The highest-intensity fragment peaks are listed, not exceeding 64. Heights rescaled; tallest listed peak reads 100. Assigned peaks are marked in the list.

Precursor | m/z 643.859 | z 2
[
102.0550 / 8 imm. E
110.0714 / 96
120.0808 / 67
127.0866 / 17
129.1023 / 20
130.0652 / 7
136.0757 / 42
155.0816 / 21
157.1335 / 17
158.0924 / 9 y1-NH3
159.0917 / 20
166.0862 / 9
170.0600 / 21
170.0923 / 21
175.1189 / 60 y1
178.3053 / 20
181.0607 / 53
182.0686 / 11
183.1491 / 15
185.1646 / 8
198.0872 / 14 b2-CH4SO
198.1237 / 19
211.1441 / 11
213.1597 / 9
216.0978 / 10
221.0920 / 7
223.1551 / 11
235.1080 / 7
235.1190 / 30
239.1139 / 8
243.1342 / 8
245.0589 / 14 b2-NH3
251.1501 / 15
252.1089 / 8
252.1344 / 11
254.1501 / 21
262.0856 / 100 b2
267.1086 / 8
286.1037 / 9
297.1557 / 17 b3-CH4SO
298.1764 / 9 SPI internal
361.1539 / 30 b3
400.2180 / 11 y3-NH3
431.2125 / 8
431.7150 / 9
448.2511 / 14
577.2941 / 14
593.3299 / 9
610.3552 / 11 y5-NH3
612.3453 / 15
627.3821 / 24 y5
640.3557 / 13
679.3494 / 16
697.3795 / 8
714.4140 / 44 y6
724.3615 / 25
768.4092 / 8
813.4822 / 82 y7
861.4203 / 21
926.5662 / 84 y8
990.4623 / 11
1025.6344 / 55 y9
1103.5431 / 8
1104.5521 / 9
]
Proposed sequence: NM[+15.9949]VIVSPILER, 0.99
Formula: C56H99N15O17S
Calculated monoisotopic mass: 1285.7064 Da
Matched intensity: 40%
Bond coverage: 6 of 10
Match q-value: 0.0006
From protein: Beta-ureidopropionase (O3P69_006202, A0AAW0U8Z0)
Position in protein: 158-168
Neutral mass: 1285.703 Da
Cleavage: one end was not made by the enzyme
Order not fixed by the main ion series: N1-M2, P7-E10

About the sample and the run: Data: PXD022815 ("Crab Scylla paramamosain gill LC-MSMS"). Sample source (organism): Scylla paramamosain. The protease here was trypsin. Which instrument and fragmentation? Orbitrap Fusion Lumos and HCD.